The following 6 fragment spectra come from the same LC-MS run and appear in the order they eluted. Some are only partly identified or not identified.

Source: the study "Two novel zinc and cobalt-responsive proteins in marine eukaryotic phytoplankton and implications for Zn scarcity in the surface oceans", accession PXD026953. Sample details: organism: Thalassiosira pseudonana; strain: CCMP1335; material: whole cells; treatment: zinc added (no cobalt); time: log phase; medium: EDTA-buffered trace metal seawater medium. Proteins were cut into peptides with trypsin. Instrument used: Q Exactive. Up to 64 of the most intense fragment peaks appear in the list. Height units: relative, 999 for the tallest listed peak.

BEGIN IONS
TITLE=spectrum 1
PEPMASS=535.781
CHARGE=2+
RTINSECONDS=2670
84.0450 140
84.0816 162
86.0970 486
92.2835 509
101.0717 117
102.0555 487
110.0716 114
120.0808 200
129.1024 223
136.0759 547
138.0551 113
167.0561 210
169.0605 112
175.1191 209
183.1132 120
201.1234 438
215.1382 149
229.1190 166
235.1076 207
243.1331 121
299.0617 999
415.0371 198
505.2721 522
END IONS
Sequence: no reliable match

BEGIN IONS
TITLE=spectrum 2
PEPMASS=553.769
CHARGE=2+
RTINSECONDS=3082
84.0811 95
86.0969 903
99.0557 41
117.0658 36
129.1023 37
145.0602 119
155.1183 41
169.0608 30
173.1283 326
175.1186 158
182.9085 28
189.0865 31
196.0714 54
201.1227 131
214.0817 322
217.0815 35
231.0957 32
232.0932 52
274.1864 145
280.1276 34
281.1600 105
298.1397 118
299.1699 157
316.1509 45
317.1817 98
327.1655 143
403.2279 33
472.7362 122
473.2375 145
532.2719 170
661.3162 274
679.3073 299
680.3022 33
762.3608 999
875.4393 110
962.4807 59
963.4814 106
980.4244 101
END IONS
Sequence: no confident match

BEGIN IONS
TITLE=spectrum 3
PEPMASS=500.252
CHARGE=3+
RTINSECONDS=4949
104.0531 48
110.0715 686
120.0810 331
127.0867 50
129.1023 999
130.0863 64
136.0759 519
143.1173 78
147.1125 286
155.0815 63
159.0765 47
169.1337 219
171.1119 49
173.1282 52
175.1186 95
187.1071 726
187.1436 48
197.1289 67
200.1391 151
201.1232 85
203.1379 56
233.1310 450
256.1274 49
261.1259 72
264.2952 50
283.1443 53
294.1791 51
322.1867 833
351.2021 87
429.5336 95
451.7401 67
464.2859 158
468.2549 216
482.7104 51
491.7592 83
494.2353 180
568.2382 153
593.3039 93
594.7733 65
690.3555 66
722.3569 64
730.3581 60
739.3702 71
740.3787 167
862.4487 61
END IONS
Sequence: no reliable match

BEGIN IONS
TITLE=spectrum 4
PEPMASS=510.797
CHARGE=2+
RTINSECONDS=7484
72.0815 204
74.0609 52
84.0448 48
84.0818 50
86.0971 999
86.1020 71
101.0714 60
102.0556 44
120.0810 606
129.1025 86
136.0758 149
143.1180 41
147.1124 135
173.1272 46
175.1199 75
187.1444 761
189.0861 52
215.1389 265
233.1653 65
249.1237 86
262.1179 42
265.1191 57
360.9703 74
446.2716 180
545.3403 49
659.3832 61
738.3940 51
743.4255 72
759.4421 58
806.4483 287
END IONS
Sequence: unassigned

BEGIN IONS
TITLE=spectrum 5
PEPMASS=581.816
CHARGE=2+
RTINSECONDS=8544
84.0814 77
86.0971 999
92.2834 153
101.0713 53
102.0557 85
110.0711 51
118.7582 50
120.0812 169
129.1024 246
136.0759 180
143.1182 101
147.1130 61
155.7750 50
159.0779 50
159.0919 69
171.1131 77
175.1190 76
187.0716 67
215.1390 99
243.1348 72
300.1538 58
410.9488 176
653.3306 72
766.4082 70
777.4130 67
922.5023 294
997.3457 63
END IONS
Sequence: unknown

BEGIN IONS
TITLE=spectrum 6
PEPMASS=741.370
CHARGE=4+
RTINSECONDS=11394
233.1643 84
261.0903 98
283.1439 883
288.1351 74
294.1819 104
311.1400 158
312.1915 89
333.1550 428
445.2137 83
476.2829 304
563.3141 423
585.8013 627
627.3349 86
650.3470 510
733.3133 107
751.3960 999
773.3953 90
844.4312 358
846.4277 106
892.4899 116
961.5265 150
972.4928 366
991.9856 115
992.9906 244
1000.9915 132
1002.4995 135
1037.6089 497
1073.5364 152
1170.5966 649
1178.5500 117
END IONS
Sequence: unidentified
Seems to contain ions of: ANFIKPYNDDPFVGHLATPITSSSLTR (4+, m/z 741.13): b3 333.1550, y4 476.2829, y5 563.3141, y6 650.3470, y7 751.3960, y9 961.5265, b10 1178.5500